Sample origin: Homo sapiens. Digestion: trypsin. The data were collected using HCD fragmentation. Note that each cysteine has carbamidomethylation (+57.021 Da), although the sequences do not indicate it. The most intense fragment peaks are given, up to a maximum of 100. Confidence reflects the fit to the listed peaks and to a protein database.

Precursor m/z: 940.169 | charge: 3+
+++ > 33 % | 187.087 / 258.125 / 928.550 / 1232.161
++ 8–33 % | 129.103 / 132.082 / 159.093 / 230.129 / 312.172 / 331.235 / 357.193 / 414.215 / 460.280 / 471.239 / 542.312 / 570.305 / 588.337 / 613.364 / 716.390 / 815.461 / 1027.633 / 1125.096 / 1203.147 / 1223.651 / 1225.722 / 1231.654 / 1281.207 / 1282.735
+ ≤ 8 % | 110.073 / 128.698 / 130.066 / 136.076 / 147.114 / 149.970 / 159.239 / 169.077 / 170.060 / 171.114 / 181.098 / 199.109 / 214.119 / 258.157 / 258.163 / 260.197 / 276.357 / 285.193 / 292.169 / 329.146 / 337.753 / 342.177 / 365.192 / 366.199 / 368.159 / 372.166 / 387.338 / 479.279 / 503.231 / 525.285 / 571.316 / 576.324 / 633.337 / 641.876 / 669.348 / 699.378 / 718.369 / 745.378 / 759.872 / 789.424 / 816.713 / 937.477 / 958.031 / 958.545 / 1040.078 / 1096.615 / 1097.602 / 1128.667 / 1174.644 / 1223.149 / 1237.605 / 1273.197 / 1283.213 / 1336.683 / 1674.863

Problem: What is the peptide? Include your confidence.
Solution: AWVGGVGNYKLGGNYGPTVLVQQEALK [0.99]

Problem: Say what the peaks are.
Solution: y1-18 = 129.10 | Imm-Y = 136.08 | y1 = 147.11 | Imm-W = 159.09 | internal-LG = 171.11 | internal-PT-18 = 181.10 | internal-PT = 199.11 | internal-VGG = 214.12 | a2 = 230.13 | b2 = 258.13 | y2 = 260.20 | internal-YK = 292.17 | internal-QEA = 329.15 | y3 = 331.24 | internal-LGGN = 342.18 | b3 = 357.19 | b4 = 414.22 | y4 = 460.28 | b5 = 471.24 | a6 = 542.31 | b6 = 570.31 | y5-17 = 571.32 | y5 = 588.34 | y11^2+ = 613.36 | y12^2+ = 641.88 | y6-17 = 699.38 | y6 = 716.39 | b15-18^2+ = 759.87 | y7 = 815.46 | y8 = 928.55 | b19-17^2+ = 937.48 | y18^2+ = 958.03 | y9 = 1027.63 | y21^2+ = 1125.10 | y10 = 1128.67 | y22^2+ = 1174.64 | y23^2+ = 1203.15 | y24-17^2+ = 1223.15 | y11 = 1225.72 | y24^2+ = 1231.65 | y24^2+ isotope = 1232.16 | y25^2+ = 1281.21 | y12 = 1282.74 | b26^2+ = 1336.68

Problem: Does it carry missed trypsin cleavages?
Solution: 1, after K10.